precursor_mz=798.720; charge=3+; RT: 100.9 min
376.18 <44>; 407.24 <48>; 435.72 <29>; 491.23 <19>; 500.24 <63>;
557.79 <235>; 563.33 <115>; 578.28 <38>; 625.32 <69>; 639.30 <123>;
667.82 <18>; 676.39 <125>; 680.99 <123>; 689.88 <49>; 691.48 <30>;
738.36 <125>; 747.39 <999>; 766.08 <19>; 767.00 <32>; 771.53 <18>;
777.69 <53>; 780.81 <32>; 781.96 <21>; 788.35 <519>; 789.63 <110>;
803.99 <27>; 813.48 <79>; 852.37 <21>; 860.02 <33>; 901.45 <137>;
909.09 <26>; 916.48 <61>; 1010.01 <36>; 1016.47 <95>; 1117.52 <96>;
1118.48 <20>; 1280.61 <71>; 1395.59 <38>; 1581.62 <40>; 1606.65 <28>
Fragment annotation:
- 376.18: y3 +SNR
- 491.23: y4 +D
- 578.28: y5 +S
- 691.48: y6 +L
- 788.35: y7 +P
- 901.45: y8 +I
- 1016.47: y9 +D
- 1117.52: y10 +T
- 1280.61: y11 +Y
- 1395.59: y12 +D
- 1581.62: y14 +GE
- 860.02: y15++ +H
- 916.48: y16++ +I
- 563.33: b3 +[TMT6plex]-GFE
- 676.39: b4 +I
- 813.48: b5 +H
- 407.24: b5++
- 435.72: b6++ +G
- 557.79: b8++ +ED
- 639.30: b9++ +Y
- 747.39: b11++ +TD
- 1606.65: b12 +I
- 803.99: b12++
- 909.09: b14++ +PL
- 1010.01: b16++ +SD
- 680.99: b10-H2O++
- 738.36: b11-H2O++
- 1118.48: y10 M+1
Candidates, best first: {"[TMT6plex]-GFEIHGEDYTDIPLSDSNR": 0.99}
PTMs: a TMT 6/10/11-plex tag on the N-terminus; Formula: C101[13C]4H157N26[15N]O37; Calculated monoisotopic mass: 2393.1338 Da; Explained intensity: 87%; Backbone bonds with an ion: 14 of 18; Source protein: E3 ubiquitin-protein ligase RNF6 (RNF6, Q9Y252); Species: Homo sapiens; Measured neutral mass: 2393.138 Da

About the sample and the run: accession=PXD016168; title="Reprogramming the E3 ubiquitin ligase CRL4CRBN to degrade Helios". Sampled organism(s): Homo sapiens. The protease here was trypsin. MS2 spectra: CID, acquired on Orbitrap Fusion Lumos. Fragments were measured at unit resolution, so match them within 0.5 m/z.